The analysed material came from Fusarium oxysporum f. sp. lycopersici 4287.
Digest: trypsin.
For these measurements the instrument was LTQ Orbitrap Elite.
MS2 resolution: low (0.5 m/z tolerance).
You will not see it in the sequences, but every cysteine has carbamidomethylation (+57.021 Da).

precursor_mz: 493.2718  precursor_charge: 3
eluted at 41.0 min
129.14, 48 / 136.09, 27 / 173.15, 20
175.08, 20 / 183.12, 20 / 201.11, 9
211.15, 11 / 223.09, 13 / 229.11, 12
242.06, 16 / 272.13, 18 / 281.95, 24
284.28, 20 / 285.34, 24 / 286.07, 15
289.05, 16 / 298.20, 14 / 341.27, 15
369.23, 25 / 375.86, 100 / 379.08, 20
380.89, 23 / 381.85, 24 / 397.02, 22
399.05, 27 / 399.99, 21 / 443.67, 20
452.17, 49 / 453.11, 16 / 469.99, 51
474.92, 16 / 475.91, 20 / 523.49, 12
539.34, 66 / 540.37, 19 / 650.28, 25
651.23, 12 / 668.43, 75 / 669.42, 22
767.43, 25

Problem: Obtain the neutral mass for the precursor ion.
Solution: Computed: 1476.794 Da. Method: (m/z − 1.00728) × 3.

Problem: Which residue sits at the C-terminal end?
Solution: The residue is arginine (R).

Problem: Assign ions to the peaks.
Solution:
175.08 y1+
289.05 y2+
452.17 y3+
668.43 y5+
767.43 y6+
242.06 b2+
272.13 y2-NH3+
650.28 y5-H2O+
469.99 y8++ or b9++
539.34 y4+ or b5+
136.09 immonium Y
453.11 y3+ M+1
651.23 y5-H2O+ M+1
669.42 y5+ M+1

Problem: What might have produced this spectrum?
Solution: KLPLSATVESYNR (almost certain)

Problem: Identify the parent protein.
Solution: TNT domain-containing protein (FOXG_09689, A0A0J9WPH2), residues 60 to 72.